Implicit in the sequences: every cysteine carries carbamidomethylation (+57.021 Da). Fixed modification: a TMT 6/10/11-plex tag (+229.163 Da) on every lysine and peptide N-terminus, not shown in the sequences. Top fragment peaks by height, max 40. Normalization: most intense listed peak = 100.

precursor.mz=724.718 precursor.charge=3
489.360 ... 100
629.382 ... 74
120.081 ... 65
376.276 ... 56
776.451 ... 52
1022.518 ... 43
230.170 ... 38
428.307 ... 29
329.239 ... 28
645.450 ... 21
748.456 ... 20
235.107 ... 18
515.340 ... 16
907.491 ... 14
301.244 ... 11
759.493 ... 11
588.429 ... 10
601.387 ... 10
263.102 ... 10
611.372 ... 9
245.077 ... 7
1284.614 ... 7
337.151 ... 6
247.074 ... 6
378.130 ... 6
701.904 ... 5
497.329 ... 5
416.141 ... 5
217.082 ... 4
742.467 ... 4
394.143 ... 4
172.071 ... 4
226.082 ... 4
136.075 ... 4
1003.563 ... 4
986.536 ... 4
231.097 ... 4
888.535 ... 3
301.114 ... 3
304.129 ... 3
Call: VVSNFMDFDENGVLK (prob. 0.99)
PTMs: only the fixed ones | Calculated monoisotopic mass: 2171.1338 Da | Matched intensity: 96% | Bond coverage: 14 of 14 | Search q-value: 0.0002 | Protein match: 5'-nucleotidase (Nt5c3a, A6K120) | Protein positions: 221-235 | Protein's organism: Rattus norvegicus | Order not shown by the fragments: none
Ions assigned:
489.360 ... 100 <y(2)>
629.382 ... 74 <b(4)>
120.081 ... 65 <imm(F)>
376.276 ... 56 <y(1)>
776.451 ... 52 <b(5)>
1022.518 ... 43 <b(7)>
230.170 ... 38 <intact tag>
428.307 ... 29 <b(2)>
329.239 ... 28 <b(1)>
645.450 ... 21 <y(4)>
748.456 ... 20 <a(5)>
235.107 ... 18 <internal DF-CO>
515.340 ... 16 <b(3)>
907.491 ... 14 <b(6)>
301.244 ... 11 <a(1)>
759.493 ... 11 <y(5)>
588.429 ... 10 <y(3)>
601.387 ... 10 <a(4)>
263.102 ... 10 <internal DF>
611.372 ... 9 <b(4)-H2O>
245.077 ... 7 <internal DE>
1284.614 ... 7 <b(9)>
337.151 ... 6 <none>
247.074 ... 6 <internal MD>
378.130 ... 6 <internal DFD>
701.904 ... 5 <none>
497.329 ... 5 <b(3)-H2O>
416.141 ... 5 <internal DENG>
217.082 ... 4 <internal DE-CO>
742.467 ... 4 <y(5)-NH3>
394.143 ... 4 <internal FMD>
172.071 ... 4 <internal NG>
226.082 ... 4 <none>
136.075 ... 4 <none>
1003.563 ... 4 <y(7)>
986.536 ... 4 <y(7)-NH3>
231.097 ... 4 <none>
888.535 ... 3 <y(6)>
301.114 ... 3 <internal ENG>
304.129 ... 3 <none>

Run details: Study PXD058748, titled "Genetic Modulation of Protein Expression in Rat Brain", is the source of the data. The sample was prepared from Rattus norvegicus. Experimental condition: material: whole brain. The proteins underwent trypsin digestion. Acquisition details: instrument Orbitrap Fusion, fragmentation HCD.